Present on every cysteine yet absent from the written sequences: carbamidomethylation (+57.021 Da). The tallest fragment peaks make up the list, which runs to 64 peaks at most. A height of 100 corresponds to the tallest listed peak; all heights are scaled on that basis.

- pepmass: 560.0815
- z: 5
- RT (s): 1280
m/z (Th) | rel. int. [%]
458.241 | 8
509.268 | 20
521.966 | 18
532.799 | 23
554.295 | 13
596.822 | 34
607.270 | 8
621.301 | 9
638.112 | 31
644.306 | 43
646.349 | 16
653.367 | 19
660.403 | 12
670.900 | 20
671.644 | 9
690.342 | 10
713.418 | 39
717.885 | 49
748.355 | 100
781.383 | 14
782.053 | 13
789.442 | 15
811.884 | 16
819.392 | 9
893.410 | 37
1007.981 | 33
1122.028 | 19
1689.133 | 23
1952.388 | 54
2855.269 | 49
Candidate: NIVQVPMTKYSTFPHRSEGDYGAAK
Confidence in the match: 0.90
Also possible: none
Matched intensity: 40% | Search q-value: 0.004 | Observed mass: 2795.371 Da | Residues the ladder does not order: N1-Q4, P6-M7, T8-K9, S11-F13, P14-D20, Y21-K25
Peak assignments: 458.24 = internal PMTK, 509.27 = y5, 607.27 = y6-NH3, 621.30 = internal PMTKY, 644.31 = y12 2+, 748.36 = y20 3+, 781.38 = y21 3+, 811.88 = y15 2+, 893.41 = y16 2+, 1007.98 = y18 2+, 1122.03 = y20 2+

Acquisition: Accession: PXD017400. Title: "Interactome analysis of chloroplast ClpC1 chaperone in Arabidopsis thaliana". organism=Arabidopsis thaliana. Experimental condition: material: rosette leaf, StrepTactin affinity eluate. The proteins had been digested by trypsin. The data come from Q Exactive.